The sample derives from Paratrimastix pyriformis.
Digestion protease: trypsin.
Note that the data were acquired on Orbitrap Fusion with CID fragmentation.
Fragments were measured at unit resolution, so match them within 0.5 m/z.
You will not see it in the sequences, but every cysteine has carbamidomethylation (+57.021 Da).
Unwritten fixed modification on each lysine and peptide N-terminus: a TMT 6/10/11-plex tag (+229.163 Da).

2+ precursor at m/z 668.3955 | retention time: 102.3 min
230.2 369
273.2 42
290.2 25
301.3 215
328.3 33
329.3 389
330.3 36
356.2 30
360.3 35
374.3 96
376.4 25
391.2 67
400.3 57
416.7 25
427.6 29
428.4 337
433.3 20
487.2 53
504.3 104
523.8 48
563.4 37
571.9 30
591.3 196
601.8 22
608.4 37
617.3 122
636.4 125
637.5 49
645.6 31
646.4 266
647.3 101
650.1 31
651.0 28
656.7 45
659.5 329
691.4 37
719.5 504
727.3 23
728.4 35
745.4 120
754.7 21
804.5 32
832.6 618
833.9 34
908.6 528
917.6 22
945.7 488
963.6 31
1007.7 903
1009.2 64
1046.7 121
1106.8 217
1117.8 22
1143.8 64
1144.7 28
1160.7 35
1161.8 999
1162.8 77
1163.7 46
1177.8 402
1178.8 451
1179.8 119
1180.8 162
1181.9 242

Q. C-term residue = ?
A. Arginine (R)

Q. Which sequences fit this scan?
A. VVYQIITDR (confident, 99%)

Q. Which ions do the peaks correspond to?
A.
m/z 1161.8: b8
m/z 1007.7: y8
m/z 832.6: b5
m/z 908.6: y7
m/z 719.5: b4
m/z 945.7: b6
m/z 329.3: b1
m/z 428.4: b2
m/z 659.5: prec-H2O++
m/z 301.3: a1
m/z 591.3: b3
m/z 617.3: y5
m/z 1046.7: b7
m/z 745.4: y6
m/z 504.3: y4
m/z 374.3: y3-NH3
m/z 1162.8: b8 isotope
m/z 391.2: y3
m/z 1143.8: b8-H2O
m/z 400.3: a2
m/z 273.2: y2-NH3
m/z 563.4: a3
m/z 728.4: y6-NH3
m/z 290.2: y2
m/z 917.6: a6

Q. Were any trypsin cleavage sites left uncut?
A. None.